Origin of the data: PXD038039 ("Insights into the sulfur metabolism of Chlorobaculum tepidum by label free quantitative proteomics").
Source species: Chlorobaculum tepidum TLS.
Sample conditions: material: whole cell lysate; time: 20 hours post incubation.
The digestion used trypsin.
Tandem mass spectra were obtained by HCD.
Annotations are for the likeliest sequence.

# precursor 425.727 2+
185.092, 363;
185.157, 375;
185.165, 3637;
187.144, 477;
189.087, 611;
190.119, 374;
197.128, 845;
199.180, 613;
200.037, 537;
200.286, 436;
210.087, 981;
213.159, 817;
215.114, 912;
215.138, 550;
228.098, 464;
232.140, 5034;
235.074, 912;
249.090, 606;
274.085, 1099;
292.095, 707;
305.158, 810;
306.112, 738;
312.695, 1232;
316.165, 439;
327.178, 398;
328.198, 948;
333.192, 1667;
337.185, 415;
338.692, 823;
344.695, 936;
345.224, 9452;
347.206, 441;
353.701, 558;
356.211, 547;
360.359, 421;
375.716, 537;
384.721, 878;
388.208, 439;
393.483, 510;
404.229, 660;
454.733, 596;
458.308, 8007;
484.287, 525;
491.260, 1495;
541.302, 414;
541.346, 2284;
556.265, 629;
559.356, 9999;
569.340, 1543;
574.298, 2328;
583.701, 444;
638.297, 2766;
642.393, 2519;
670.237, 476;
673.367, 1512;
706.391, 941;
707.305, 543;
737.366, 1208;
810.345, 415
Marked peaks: 232.14 is y2 +GR, 345.22 is y3 +L, 458.31 is y4 +L, 559.36 is y5 +T, 706.39 is y6 +M[Oxidation], 353.70 is y6²⁺, 292.10 is b3 +GSM[Oxidation], 215.11 is y2-NH3, 328.20 is y3-NH3, 541.35 is y5-H2O, 642.39 is y6-CH4SO, 344.70 is y6-H2O²⁺, 388.21 is y7-H2O²⁺, 228.10 is b3-CH4SO, 274.09 is b3-H2O, 187.14 is internal-TL-CO, 197.13 is internal-TL-H2O, 215.14 is internal-TL, 235.07 is internal-SM[Oxidation], 249.09 is internal-M[Oxidation]T
Suggested sequence: GSM[Oxidation]TLLGR
Conf.: secure
Mods: oxidation on M3 | Chemical formula: C34H63N11O12S | Source protein: Argininosuccinate synthase (argG, Q8KDE0) | Residues: 348-355 | Protein's organism: Chlorobaculum tepidum | Precursor neutral mass: 849.439 Da | Order not fixed by the main ion series: G1-S2, G7-R8